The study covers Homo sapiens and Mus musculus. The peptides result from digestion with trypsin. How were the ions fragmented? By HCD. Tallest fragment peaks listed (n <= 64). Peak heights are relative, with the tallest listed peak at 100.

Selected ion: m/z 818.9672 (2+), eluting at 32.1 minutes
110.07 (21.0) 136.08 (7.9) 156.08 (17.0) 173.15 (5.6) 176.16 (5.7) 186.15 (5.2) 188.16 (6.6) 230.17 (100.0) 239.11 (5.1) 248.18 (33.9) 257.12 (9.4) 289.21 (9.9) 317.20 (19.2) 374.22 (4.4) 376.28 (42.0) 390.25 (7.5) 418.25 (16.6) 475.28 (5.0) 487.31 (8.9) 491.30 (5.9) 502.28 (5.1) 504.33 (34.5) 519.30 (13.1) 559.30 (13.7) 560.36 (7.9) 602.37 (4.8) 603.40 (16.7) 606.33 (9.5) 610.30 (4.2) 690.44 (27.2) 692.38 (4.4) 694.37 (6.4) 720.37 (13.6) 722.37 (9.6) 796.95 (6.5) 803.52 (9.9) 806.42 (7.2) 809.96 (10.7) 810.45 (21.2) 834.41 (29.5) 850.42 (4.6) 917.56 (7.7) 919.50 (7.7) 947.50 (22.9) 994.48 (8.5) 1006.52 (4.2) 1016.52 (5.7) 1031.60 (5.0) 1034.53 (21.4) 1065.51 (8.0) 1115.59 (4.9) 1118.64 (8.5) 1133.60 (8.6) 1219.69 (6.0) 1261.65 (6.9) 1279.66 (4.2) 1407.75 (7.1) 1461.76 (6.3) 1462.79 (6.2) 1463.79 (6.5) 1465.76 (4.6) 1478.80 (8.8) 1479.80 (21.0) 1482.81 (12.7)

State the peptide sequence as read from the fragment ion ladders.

The precursor's neutral mass is 1635.920 Da, given m/z 818.9672 and charge 2+.

y ions read from the C-terminal end; the starting point is water plus a proton (19.018):
y1 376.28: +357.26 = K(+229.16)
y2 504.33: +128.05 = Q
y4 690.44: +186.11 = a gap consistent with S + V
y5 803.52: +113.08 = L/I
y6 917.56: +114.04 = N
y7 1031.60: +114.04 = N
y8 1118.64: +87.04 = S
y9 1219.69: +101.05 = T
Subtracting the last y ion from MH+: 417.24 = a gap consistent with G + M, or S + T, after taking off the terminal +229.16

From a start of one proton (1.007), the b ions read from the N-terminal end:
b1 317.20: +316.19 = S with the terminal +229.16
b2 418.25: +101.05 = T
b3 519.30: +101.05 = T
b4 606.33: +87.03 = S
b5 720.37: +114.04 = N
b6 834.41: +114.04 = N
b7 947.50: +113.09 = L/I
b8 1034.53: +87.03 = S
b9 1133.60: +99.07 = V
b10 1261.65: +128.05 = Q
Mass difference, last b ion to MH+ minus H2O: 357.27 = K(+229.16)

The peptide matched here is [TMT6plex]-STTSNNLSVQK[TMT6plex]; its mass is calculated as 1635.920 Da. Telling L from I takes more than these masses.

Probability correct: 99%
Fragment annotation:
230.17  cleaved tag
376.28  y1
504.33  y2
834.41  b6
690.44  y4
947.50  b7
1034.53  b8
810.45  prec-NH3(2+)
317.20  b1
418.25  b2
720.37  b5
519.30  b3
809.96  prec-H2O(2+)
289.21  a1
803.52  y5
606.33  b4
487.31  y2-NH3
1133.60  b9
1118.64  y8
917.56  y6
919.50  a7
390.25  a2
806.42  a6
1261.65  b10
1219.69  y9
1016.52  b8-H2O
1031.60  y7
1115.59  b9-H2O
692.38  a5